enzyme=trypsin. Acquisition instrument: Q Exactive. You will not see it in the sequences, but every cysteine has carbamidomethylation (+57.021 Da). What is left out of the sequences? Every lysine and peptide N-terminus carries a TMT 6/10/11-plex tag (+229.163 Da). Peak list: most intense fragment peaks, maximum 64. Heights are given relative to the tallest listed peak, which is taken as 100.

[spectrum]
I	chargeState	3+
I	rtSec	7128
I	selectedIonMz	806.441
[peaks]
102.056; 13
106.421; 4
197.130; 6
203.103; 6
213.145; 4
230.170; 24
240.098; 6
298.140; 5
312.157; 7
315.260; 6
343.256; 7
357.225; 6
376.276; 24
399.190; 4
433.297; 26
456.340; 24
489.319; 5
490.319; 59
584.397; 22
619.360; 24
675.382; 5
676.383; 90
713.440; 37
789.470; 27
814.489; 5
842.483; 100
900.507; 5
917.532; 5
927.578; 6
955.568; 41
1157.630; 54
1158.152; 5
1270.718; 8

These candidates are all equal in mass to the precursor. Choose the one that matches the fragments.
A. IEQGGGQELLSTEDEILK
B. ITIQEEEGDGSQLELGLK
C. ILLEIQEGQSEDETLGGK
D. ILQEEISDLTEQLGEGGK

Result: D, ILQEEISDLTEQLGEGGK. b and y ions with a match: 2 for A, 3 for B, 5 for C and 15 for D.

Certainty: very high
Peak annotations: 842.483 b5; 676.383 y5; 490.319 y3; 1157.630 b8; 955.568 b6; 713.440 b4; 789.470 y6; 433.297 y2; 456.340 b2; 230.170 whole tag; 619.360 y4; 376.276 y1; 584.397 b3; 102.056 imm E; 1270.718 b9; 343.256 b1; 315.260 a1; 927.578 a6; 917.532 y7; 900.507 y7-NH3; 814.489 a5